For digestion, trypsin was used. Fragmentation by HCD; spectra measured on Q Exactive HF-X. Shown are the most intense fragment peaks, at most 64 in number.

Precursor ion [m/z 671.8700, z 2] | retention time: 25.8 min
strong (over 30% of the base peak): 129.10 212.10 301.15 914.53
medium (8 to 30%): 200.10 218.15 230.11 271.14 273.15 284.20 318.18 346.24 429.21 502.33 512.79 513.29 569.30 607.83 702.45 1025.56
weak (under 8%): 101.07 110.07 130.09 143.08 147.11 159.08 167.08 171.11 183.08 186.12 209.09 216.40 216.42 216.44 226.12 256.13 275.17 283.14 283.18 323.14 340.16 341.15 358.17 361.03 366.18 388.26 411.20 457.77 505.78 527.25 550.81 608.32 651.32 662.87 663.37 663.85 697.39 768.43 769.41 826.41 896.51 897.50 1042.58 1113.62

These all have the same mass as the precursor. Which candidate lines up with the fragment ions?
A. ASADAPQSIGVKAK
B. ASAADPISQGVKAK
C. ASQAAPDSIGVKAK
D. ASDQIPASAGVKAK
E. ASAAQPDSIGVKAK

Answer E: ASAAQPDSIGVKAK. In terms of matched b and y ions, the counts are 8 for A, 9 for B, 10 for C, 5 for D and 13 for E.

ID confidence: 99%
Explained peaks: imm Q 101.07, y1-H2O+ 129.10, y1-NH3+ 130.09, int AA 143.08, y1+ 147.11, b2+ 159.08, int IG 171.11, int AQ 200.10, b3-H2O+ 212.10, y2+ 218.15, int QP 226.12, b3+ 230.11, int AAQ 271.14, a4+ 273.15, b4-H2O+ 283.14, b4+ 301.15, int QPD 341.15, y3+ 346.24, int SAAQ 358.17, b5-H2O+ 411.20, b5+ 429.21, y9++ 457.77, y5+ 502.33, y10-H2O++ 512.79, y10-NH3++ 513.29, p-H2O++ 662.87, p-H2O++ M+1 663.37, y7+ 702.45, y9-H2O+ 896.51, y9-NH3+ 897.50, y9+ 914.53, y10-NH3+ 1025.56, y10+ 1042.58, y11+ 1113.62